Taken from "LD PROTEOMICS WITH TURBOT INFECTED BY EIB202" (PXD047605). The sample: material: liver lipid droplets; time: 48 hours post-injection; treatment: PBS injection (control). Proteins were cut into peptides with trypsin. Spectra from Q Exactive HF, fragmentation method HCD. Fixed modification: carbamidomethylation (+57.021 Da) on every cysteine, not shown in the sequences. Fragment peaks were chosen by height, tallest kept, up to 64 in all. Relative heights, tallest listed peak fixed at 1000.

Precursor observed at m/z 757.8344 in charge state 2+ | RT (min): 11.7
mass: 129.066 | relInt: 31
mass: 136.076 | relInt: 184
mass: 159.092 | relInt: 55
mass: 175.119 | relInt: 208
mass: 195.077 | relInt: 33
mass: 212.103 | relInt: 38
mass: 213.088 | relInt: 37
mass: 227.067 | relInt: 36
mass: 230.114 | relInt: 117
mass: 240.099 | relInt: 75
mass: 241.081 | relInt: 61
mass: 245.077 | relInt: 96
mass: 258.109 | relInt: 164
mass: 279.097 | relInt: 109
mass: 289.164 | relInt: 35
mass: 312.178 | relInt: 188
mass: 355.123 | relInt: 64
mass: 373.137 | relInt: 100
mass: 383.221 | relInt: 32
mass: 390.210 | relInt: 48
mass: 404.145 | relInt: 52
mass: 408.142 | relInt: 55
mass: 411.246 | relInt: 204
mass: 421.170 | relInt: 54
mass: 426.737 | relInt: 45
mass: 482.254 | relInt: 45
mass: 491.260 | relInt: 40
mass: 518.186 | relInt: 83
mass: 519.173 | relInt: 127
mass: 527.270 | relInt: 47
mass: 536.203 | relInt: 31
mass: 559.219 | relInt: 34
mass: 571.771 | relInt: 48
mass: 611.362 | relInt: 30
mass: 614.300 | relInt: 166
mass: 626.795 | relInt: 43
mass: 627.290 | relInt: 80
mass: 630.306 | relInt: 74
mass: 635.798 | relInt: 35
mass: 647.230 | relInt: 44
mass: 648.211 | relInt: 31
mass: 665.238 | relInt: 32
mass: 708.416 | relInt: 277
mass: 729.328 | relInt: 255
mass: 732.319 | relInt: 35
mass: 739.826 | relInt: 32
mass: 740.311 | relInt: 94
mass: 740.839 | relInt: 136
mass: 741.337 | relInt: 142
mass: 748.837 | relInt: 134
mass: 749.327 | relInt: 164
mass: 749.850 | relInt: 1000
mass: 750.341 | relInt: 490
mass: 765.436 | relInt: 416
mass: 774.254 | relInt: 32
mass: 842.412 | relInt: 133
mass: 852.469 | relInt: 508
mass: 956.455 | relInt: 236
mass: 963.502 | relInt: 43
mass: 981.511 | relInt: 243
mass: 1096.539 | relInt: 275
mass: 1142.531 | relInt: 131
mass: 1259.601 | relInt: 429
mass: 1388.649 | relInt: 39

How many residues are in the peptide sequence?
12 amino acid residues.

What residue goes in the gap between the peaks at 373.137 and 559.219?
They sit 186.082 apart, and that matches tryptophan (W) (residue mass 186.079).

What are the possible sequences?
EDQWNIDSHTNR, 99%

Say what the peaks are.
159.092 = imm. W, 175.119 = y1, 227.067 = b2-H2O, 245.077 = b2, 289.164 = y2, 355.123 = b3-H2O, 373.137 = b3, 390.210 = y3, 527.270 = y4, 559.219 = b4, 571.771 = y9++, 614.300 = y5, 626.795 = y10-H2O++, 627.290 = y10-NH3++, 635.798 = y10++, 729.328 = y6, 748.837 = prec-H2O++, 749.327 = prec-NH3++, 842.412 = y7, 956.455 = y8, 1142.531 = y9